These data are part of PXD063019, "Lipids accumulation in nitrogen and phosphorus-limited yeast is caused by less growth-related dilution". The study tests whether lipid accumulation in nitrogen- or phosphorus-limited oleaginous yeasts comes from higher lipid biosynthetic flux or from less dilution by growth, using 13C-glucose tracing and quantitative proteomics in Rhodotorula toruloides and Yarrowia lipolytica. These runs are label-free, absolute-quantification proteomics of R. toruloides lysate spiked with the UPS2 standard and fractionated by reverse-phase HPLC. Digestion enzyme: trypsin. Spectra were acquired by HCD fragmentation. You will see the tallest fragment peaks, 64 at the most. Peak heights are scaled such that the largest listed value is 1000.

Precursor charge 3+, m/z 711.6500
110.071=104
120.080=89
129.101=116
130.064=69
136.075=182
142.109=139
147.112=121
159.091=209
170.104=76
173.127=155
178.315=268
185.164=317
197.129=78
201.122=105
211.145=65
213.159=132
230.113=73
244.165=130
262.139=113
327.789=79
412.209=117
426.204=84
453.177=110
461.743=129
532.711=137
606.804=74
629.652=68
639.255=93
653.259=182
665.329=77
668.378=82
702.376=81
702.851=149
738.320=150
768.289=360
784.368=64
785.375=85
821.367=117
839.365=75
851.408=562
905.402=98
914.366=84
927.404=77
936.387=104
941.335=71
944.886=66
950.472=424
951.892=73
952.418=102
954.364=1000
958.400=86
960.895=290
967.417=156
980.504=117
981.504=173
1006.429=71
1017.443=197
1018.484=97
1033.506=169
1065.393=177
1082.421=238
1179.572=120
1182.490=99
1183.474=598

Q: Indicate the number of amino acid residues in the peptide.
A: The peptide is 16 residues long.

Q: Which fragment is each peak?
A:
* 147.112 = y1 +K
* 262.139 = y2 +D
* 653.259 = y4 +C[Nethylmaleimide]Y
* 768.289 = y5 +D
* 954.364 = y6 +W
* 1082.421 = y7 +Q
* 1183.474 = y8 +T
* 960.895 = y14++
* 1017.443 = y15++ +L
* 213.159 = b2 +VL
* 665.329 = b6
* 851.408 = b7 +W
* 426.204 = b7++
* 950.472 = b8 +V
* 1179.572 = b10 +TQ
* 129.101 = y1-H2O
* 1065.393 = y7-NH3
* 532.711 = y7-H2O++
* 951.892 = y14-H2O++
* 1033.506 = b9-H2O
* 927.404 = b14-H2O++
* 185.164 = a2
* 173.127 = VT-CO internal
* 201.122 = VT internal
* 230.113 = TQ internal
* 110.071 = imm H
* 136.075 = imm Y
* 159.091 = imm W

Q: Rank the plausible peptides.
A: VLGEHEWVTQWDC[Nethylmaleimide]YDK
Confidence in the match: high